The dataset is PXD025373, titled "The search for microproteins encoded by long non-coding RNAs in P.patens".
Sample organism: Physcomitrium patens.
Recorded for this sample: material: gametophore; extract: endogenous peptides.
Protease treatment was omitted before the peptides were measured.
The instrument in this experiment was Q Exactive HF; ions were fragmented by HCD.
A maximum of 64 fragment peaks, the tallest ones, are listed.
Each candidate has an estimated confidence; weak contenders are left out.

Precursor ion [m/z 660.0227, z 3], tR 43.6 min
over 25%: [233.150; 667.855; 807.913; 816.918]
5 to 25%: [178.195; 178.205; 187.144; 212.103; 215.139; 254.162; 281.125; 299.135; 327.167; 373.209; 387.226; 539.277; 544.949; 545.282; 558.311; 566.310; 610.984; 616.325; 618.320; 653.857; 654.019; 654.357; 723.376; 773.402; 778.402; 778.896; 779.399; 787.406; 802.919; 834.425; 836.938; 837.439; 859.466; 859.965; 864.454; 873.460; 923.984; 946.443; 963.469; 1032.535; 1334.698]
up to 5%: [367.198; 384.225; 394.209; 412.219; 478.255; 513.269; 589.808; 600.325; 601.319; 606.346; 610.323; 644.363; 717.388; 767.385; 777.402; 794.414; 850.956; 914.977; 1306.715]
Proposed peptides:
  RPHSKPGVTSMGVPNSITI 0.99
Modifications: none; Formula: C85H144N26O26S; Precursor mass error: -0.2 ppm; Share of listed intensity explained: 62%; Cleavages seen: 10 of 18; Residues the ladder does not order: R1-P2, H3-S4, P6-M11, P14-N15
Explained peaks: 212.103 internal PN; 215.139 y2-H2O; 233.150 y2; 254.162 b2; 281.125 internal PNS-H2O; 299.135 internal PNS; 373.209 b3-H2O; 412.219 internal PNSI; 478.255 b4; 513.269 internal PNSIT; 589.808 b11 2+; 606.346 b5; 618.320 b12 2+; 644.363 y6; 654.019 precursor-H2O 3+; 667.855 b13 2+; 773.402 b15 2+; 807.913 b16-H2O 2+; 816.918 b16 2+; 864.454 b17-H2O 2+; 873.460 b17 2+; 914.977 b18-H2O 2+; 923.984 b18 2+; 1306.715 a13; 1334.698 b13